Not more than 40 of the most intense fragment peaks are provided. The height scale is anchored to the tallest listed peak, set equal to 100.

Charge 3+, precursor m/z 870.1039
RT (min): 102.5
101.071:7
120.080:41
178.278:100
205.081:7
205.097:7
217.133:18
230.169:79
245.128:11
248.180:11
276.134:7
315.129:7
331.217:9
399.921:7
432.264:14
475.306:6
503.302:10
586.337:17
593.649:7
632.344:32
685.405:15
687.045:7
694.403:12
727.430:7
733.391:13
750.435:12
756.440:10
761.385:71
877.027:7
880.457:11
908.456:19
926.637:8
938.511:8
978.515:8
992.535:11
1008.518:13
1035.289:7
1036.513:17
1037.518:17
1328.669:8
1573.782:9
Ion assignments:
205.081,y2 +GE
938.511,y7
1328.669,y10 +FNE
331.217,b1 +(tmt)-T
432.264,b2 +T
503.302,b3 +A
632.344,b4 +E
761.385,b5 +E
908.456,b6 +F
1036.513,b7 +Q
315.129,y4-H2O
475.306,a3
733.391,a5
880.457,a6
1008.518,a7
276.134,internal FGA
992.535,internal PFFNEK(tmt)
101.071,Imm-Q
120.080,Imm-F
230.169,cleaved tag
1037.518,b7 iso1
Top hit: (tmt)-TTAEEFQPFFNEK(tmt)TFGAGE (confidence 99%)
Molecular formula: C114[13C]8H176N24[15N]2O37
Monoisotopic mass: 2607.2899 Da
Precursor error: -0.0 ppm
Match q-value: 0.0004
Residues the ladder does not order: P8-F9, F10-E12, K13-A17, G18-E19

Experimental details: Organisms in this study: Canis lupus familiaris and Angiostrongylus vasorum. Recorded for this sample: material: serum; health: healthy; tmt channels: Angiostrongylus vasorum ESP-treated and PBS control, 5 dogs each; extract: post-polymer N-terminal peptides (TAILS). Proteolysis: trypsin. Acquisition: HCD on Orbitrap Fusion Lumos.